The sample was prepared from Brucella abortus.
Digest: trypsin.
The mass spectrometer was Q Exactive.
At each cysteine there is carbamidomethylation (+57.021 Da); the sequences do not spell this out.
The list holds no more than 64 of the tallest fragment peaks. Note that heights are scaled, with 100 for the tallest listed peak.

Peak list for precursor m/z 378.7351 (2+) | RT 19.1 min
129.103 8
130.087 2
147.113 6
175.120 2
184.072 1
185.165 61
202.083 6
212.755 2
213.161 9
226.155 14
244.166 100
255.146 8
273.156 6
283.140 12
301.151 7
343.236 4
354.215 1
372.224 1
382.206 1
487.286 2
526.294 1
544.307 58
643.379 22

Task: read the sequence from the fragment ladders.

Precursor at m/z 378.7351 and 2+, hence neutral mass 755.456 Da.

Reading the y ions from the C-terminus, with water plus a proton (19.018) as the start:
y1 147.113: +128.095 = K
y2 244.166: +97.053 = P
y3 343.236: +99.070 = V
y5 487.286: +144.050 = a gap that fits G + S (order open)
y6 544.307: +57.021 = G
y7 643.379: +99.072 = V
What remains between the final y ion and the whole peptide (MH+)? 113.08 = L/I

Putting the steps together: LVG<144.050>VPK. This is not a full sequence. Mass does not tell L from I, so L stands for either.

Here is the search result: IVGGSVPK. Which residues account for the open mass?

The gap of 144.050 is GS, calculated 144.053.
The whole peptide comes to 755.454 Da, against 755.456 measured.

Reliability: 0.99
Peak assignments:
129.10 → y1-H2O
130.09 → y1-NH3
147.11 → y1
184.07 → int GGS-H2O
185.17 → a2
202.08 → int GGS
213.16 → b2
226.16 → y2-H2O
244.17 → y2
301.15 → int VGGS
343.24 → y3
487.29 → y5
526.29 → y6-H2O
544.31 → y6
643.38 → y7